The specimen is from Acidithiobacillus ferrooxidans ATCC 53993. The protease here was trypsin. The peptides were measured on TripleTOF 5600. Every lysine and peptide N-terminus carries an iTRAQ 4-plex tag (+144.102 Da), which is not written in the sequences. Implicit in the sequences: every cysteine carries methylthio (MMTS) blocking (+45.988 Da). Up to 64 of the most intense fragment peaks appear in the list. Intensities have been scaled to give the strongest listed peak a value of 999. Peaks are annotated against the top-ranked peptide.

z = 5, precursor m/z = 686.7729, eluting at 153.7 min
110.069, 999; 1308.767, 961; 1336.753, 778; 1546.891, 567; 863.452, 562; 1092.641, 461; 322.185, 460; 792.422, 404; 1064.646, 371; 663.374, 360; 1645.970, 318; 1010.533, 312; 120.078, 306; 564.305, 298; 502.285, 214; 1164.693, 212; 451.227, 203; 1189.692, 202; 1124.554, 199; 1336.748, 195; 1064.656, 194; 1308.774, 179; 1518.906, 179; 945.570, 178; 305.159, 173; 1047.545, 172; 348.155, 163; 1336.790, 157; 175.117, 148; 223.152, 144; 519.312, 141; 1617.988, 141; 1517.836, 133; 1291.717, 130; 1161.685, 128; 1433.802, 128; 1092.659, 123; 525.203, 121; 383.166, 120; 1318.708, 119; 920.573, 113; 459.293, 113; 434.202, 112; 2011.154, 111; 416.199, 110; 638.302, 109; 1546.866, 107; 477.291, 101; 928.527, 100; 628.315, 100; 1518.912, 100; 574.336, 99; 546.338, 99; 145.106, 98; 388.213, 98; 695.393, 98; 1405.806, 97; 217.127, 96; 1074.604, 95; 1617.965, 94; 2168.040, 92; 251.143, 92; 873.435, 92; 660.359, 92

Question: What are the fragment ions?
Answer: 175.117 [y(1)], 322.185 [y(2)], 451.227 [y(3)], 564.305 [y(4)], 663.374 [y(5)], 792.422 [y(6)], 863.452 [y(7)], 1010.533 [y(8)], 1124.554 [y(9)], 1047.545 [y(18)²⁺], 519.312 [b(3)], 945.570 [b(6)], 1092.659 [b(7)], 1189.692 [b(8)], 1336.790 [b(9)], 1433.802 [b(10)], 1546.891 [b(11)], 1645.970 [b(12)], 2011.154 [b(15)], 305.159 [y(2)-NH3], 434.202 [y(3)-NH3], 502.285 [b(3)-NH3], 1064.656 [a(7)], 1308.774 [a(9)], 1518.906 [a(11)], 1617.965 [a(12)], 348.155 [internal-FAE], 477.291 [internal-GKF], 110.069 [imm H], 120.078 [imm F]

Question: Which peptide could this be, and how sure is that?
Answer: AFRPGKFPFPLVHIDTGHNFAEVIEFR
Confidence: 99%